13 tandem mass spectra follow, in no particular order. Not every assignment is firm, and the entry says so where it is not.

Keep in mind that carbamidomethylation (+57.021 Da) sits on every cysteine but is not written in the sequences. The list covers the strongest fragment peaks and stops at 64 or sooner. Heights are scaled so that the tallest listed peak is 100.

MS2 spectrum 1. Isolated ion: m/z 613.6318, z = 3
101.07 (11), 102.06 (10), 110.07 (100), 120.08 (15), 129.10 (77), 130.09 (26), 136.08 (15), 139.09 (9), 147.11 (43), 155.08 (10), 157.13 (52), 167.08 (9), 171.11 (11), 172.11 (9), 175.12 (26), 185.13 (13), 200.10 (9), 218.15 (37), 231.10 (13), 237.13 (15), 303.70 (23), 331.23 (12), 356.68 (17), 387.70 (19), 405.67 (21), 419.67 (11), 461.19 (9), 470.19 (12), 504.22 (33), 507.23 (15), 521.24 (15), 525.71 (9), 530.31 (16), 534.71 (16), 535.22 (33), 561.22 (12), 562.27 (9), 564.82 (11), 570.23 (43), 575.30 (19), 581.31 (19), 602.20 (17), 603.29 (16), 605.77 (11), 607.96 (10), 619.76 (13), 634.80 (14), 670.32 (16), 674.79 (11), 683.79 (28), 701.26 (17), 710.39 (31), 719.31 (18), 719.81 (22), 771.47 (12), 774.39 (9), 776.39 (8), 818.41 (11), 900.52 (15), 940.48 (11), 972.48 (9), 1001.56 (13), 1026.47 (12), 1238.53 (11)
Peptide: YRS[Phospho]DVHTEAVQAALAK 99%
Molecular formula: C76H124N23O28P
Intensity explained: 69%
Peak identities: 147.11: y(1); 218.15: y(2); 331.23: y(3); 771.47: y(8); 900.52: y(9); 1001.56: y(10); 602.20: b(4); 701.26: b(5); 419.67: b(6)(2+); 470.19: b(7)(2+); 534.71: b(8)(2+); 570.23: b(9)(2+); 1238.53: b(10); 619.76: b(10)(2+); 683.79: b(11)(2+); 719.31: b(12)(2+); 129.10: y(1)-H2O; 130.09: y(1)-NH3; 504.22: b(4)-H3PO4; 603.29: b(5)-H3PO4; 461.19: b(7)-H2O(2+); 525.71: b(8)-H2O(2+); 521.24: b(9)-H3PO4(2+); 561.22: b(9)-H2O(2+); 634.80: b(11)-H3PO4(2+); 674.79: b(11)-H2O(2+); 670.32: b(12)-H3PO4(2+); 157.13: internal AL-CO; 171.11: internal AV; 172.11: internal QA-CO; 185.13: internal AL; 200.10: internal QA; 231.10: internal TE; 237.13: internal VH; 101.07: Imm-Q; 102.06: Imm-E; 110.07: Imm-H; 136.08: Imm-Y; 719.81: b(12)(2+) isotope

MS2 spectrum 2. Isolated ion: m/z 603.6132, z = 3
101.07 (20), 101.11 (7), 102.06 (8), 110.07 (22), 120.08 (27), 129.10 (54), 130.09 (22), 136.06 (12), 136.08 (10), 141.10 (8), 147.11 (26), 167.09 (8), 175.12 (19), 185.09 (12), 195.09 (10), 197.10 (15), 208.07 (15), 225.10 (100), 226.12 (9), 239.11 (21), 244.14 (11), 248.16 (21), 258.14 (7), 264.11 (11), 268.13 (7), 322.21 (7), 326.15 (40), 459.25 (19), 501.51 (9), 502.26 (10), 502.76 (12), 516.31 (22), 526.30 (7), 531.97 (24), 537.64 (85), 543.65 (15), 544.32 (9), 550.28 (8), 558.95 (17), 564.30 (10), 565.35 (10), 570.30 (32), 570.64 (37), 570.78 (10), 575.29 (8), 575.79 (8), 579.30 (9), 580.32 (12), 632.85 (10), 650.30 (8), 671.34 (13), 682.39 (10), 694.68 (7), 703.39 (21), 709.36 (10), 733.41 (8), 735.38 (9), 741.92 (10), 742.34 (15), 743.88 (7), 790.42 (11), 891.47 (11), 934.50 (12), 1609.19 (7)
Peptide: SHTPSPTS[Phospho]PKSYPSQK 95%
Molecular formula: C75H118N21O29P
Intensity explained: 39%
Peak identities: 147.11: y(1); 459.25: y(4); 709.36: y(6); 934.50: y(8); 650.30: y(11)(2+); 742.34: y(13)(2+); 225.10: b(2); 326.15: b(3); 129.10: y(1)-H2O; 130.09: y(1)-NH3; 258.14: y(2)-NH3; 502.26: y(9)-H3PO4(2+); 743.88: y(14)-H3PO4(2+); 197.10: a(2); 101.07: Imm-Q; 101.11: Imm-K; 110.07: Imm-H; 136.08: Imm-Y; 502.76: y(9)-H3PO4(2+) isotope

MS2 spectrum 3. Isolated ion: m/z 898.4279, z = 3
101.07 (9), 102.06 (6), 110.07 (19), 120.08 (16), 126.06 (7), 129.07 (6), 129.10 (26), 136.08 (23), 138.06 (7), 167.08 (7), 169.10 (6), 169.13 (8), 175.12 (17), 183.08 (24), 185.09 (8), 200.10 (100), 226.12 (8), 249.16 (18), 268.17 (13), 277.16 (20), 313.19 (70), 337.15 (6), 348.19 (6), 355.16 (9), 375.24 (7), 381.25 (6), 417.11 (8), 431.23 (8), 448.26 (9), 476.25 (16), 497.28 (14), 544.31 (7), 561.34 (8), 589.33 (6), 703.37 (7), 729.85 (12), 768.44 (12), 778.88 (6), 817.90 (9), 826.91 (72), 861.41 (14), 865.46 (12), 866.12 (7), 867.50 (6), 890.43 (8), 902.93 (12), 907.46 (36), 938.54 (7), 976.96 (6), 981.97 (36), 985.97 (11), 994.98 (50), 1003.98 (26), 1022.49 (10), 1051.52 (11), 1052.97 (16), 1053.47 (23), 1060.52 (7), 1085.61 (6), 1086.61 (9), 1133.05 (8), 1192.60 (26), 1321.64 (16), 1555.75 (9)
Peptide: AQLYLPSTS[Phospho]PPHEGLDGFAQELSR 95%
Molecular formula: C116H178N31O41P
Intensity explained: 66%
Peak identities: 175.12: y(1); 375.24: y(3); 703.37: y(6); 907.46: y(8); 1022.49: y(9); 1192.60: y(11); 1321.64: y(12); 729.85: y(13)(2+); 1555.75: y(14); 826.91: y(15)(2+); 1052.97: y(19)(2+); 200.10: b(2); 313.19: b(3); 476.25: b(4); 589.33: b(5); 890.43: y(8)-NH3; 817.90: y(15)-H2O(2+); 861.41: y(16)-H3PO4(2+); 1003.98: y(19)-H3PO4(2+); 1060.52: y(20)-H3PO4(2+); 183.08: b(2)-NH3; 448.26: a(4); 561.34: a(5); 167.08: internal PS-H2O; 185.09: internal PS; 249.16: internal LY-CO; 277.16: internal LY; 101.07: Imm-Q; 102.06: Imm-E; 110.07: Imm-H; 120.08: Imm-F; 136.08: Imm-Y; 1053.47: y(19)(2+) isotope

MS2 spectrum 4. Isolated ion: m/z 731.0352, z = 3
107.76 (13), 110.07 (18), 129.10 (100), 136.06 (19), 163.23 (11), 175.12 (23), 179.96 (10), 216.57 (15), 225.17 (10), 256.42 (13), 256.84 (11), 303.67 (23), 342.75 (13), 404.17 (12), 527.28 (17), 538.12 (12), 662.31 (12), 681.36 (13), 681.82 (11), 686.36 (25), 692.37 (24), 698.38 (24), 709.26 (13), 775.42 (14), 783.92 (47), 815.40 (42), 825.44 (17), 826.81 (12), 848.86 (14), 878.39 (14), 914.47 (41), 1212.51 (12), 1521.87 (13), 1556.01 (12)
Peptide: none found

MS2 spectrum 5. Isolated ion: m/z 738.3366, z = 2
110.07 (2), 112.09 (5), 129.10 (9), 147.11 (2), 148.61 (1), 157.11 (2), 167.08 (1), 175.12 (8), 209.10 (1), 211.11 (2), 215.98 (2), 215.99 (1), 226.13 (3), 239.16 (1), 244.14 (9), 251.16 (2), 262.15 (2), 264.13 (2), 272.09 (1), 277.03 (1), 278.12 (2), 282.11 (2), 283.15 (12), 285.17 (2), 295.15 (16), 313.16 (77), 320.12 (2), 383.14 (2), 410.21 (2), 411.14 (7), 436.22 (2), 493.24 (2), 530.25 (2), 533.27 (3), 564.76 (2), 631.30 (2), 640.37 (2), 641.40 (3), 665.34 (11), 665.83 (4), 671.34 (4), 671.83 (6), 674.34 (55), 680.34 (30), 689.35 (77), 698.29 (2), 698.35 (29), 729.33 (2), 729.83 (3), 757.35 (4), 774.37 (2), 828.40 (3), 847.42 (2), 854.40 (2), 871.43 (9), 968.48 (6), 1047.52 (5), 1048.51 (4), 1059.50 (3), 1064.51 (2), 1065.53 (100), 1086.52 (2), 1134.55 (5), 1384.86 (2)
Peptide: RSS[Phospho]PPPPPSGSSSR 99%
Molecular formula: C57H95N20O24P
Intensity explained: 60%
Peak identities: 175.12: y(1); 262.15: y(2); 436.22: y(4); 493.24: y(5); 774.37: y(8); 871.43: y(9); 968.48: y(10); 1065.53: y(11); 533.27: y(11)(2+); 244.14: b(2); 411.14: b(3); 157.11: y(1)-H2O; 757.35: y(8)-NH3; 854.40: y(9)-NH3; 1047.52: y(11)-H2O; 1048.51: y(11)-NH3; 1134.55: y(12)-H3PO4; 226.13: b(2)-H2O; 313.16: b(3)-H3PO4; 410.21: b(4)-H3PO4; 383.14: a(3); 689.35: precursor-H3PO4(2+); 729.33: precursor-H2O(2+); 729.83: precursor-NH3(2+); 112.09: Imm-R-NH3

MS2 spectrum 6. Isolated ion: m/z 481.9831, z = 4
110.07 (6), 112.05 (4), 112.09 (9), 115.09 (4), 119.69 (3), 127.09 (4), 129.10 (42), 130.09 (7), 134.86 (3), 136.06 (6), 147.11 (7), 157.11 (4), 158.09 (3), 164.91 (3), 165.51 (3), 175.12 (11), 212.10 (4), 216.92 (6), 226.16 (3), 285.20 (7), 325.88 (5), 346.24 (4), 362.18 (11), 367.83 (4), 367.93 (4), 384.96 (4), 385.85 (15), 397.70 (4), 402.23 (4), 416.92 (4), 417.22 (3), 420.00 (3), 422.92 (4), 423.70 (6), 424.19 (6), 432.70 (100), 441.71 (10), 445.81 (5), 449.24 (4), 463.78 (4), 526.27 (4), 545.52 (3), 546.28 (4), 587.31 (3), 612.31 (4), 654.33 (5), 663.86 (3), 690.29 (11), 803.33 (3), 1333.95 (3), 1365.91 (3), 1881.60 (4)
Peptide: none found

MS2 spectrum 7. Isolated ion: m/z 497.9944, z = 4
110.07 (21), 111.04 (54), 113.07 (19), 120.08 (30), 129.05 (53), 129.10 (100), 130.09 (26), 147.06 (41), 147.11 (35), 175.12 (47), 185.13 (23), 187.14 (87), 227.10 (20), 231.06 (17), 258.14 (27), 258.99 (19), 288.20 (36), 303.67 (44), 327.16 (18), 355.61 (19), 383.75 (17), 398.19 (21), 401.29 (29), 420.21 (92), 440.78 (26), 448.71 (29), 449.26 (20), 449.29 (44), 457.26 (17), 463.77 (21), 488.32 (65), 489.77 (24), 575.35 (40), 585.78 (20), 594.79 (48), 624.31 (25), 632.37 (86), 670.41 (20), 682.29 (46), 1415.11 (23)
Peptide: no reliable match

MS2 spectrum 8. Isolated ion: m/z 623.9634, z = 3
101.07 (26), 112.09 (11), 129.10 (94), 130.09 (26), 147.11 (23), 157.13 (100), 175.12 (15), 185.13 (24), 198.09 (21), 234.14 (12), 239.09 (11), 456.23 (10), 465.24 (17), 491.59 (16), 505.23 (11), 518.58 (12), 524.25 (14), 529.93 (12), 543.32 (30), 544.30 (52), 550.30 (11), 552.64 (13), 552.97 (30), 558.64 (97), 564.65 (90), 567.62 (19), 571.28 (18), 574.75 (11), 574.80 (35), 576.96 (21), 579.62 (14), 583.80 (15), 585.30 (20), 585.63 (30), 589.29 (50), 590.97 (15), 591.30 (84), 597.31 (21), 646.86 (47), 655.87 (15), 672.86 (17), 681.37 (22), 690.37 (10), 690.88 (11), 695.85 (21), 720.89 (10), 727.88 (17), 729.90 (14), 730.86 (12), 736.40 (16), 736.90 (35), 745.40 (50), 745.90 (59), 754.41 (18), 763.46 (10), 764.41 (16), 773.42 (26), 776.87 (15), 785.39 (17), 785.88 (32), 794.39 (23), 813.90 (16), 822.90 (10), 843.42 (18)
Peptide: none found

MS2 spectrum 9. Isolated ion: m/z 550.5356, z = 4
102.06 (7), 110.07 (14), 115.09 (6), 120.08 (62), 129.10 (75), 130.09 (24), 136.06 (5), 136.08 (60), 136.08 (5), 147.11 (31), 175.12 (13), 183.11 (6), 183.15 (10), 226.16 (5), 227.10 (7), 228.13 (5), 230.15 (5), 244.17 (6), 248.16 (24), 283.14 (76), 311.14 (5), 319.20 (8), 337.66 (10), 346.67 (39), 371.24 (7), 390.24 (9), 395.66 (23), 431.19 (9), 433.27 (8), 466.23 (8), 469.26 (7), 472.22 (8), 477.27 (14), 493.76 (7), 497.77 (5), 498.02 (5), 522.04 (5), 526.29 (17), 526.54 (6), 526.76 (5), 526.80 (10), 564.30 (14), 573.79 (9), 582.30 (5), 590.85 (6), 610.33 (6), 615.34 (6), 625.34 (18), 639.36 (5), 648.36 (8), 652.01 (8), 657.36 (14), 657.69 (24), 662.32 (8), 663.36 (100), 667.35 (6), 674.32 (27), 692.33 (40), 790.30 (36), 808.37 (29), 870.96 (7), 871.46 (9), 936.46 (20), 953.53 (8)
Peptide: INS[Phospho]FRKPLQVKDESSAATK 99%
Molecular formula: C92H156N27O33P
Intensity explained: 32%
Peak identities: 147.11: y(1); 248.16: y(2); 319.20: y(3); 390.24: y(4); 477.27: y(5); 564.30: y(6); 808.37: y(8); 936.46: y(9); 582.30: y(11)(2+); 228.13: b(2); 129.10: y(1)-H2O; 130.09: y(1)-NH3; 230.15: y(2)-H2O; 573.79: b(9)-H2O(2+); 102.06: Imm-E; 120.08: Imm-F

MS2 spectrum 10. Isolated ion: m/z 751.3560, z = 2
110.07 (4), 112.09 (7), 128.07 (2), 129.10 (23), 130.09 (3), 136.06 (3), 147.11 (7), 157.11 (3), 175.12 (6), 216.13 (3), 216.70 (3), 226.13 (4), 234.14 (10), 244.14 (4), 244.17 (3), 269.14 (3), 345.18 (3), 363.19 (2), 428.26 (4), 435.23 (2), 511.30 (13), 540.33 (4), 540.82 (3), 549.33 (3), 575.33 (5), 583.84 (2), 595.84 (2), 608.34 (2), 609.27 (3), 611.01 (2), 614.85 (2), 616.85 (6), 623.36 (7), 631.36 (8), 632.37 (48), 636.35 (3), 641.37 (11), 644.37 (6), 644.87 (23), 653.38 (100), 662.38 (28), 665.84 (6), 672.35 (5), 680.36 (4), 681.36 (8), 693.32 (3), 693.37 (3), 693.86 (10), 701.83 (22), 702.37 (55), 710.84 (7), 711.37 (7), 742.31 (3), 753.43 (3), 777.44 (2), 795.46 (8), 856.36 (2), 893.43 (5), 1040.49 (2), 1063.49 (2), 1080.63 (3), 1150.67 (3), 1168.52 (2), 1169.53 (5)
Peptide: none found

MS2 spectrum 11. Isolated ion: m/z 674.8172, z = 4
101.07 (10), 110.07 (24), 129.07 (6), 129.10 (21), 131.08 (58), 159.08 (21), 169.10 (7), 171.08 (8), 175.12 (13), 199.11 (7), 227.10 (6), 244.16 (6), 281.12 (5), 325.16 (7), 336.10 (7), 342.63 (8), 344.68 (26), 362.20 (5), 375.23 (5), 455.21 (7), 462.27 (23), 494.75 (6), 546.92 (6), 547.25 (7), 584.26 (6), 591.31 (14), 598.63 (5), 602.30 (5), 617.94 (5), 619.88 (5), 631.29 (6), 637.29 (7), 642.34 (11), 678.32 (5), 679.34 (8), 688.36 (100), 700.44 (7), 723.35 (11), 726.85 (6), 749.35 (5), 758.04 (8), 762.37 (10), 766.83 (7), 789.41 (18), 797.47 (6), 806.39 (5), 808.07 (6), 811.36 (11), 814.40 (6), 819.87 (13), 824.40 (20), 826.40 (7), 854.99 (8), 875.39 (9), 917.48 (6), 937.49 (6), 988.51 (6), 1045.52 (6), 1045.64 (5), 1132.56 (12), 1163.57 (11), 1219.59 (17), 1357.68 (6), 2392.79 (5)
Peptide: SAPAS[Phospho]PNHAGVLSAHSSGAQTPESLSR 90%; else SAPASPNHAGVLS[Phospho]AHSSGAQTPESLSR 10%
Positional isomers that this scan does not fully resolve.
Molecular formula: C108H175N36O43P
Intensity explained: 57%
Peak identities for the first candidate: 175.12: y(1); 375.23: y(3); 462.27: y(4); 591.31: y(5); 688.36: y(6); 344.68: y(6)(2+); 789.41: y(7); 917.48: y(8); 988.51: y(9); 494.75: y(9)(2+); 1045.52: y(10); 1132.56: y(11); 1219.59: y(12); 814.40: y(16)(2+); 159.08: b(2); 749.35: y(15)-NH3(2+); 131.08: a(2); 129.07: internal AG; 169.10: internal AP; 199.11: internal TP; 227.10: internal PE; 336.10: internal PAS[Phospho]; 101.07: Imm-Q; 110.07: Imm-H

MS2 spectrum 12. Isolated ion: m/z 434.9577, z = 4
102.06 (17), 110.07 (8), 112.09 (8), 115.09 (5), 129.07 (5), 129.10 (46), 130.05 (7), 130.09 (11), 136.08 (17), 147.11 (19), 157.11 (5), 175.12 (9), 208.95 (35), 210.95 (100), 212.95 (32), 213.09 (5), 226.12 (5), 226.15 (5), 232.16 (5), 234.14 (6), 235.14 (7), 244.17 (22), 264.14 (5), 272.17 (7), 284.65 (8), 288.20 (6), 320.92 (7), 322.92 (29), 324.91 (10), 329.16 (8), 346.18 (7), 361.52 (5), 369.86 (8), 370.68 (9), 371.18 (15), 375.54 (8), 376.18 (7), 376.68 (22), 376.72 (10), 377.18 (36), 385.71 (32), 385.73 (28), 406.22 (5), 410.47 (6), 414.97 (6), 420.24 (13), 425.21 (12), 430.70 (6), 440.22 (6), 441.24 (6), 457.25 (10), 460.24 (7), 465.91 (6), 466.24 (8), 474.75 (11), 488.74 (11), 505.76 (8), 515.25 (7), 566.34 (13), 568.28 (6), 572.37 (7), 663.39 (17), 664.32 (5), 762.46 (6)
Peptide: unassigned

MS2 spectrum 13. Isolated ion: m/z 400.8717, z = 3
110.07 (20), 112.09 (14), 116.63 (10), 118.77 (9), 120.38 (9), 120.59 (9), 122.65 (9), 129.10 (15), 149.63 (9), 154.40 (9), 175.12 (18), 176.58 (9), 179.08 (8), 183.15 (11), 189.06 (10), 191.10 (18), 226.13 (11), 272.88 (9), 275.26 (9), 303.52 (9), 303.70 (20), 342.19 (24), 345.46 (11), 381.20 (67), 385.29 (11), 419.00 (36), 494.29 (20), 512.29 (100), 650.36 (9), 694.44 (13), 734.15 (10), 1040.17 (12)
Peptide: no confident match

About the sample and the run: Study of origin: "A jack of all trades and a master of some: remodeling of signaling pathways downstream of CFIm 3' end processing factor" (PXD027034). The analysed material came from Homo sapiens. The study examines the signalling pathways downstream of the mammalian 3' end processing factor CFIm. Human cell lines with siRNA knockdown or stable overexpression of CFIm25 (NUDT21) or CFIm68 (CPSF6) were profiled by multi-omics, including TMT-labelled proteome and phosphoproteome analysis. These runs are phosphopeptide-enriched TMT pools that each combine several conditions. MS used: Q Exactive HF.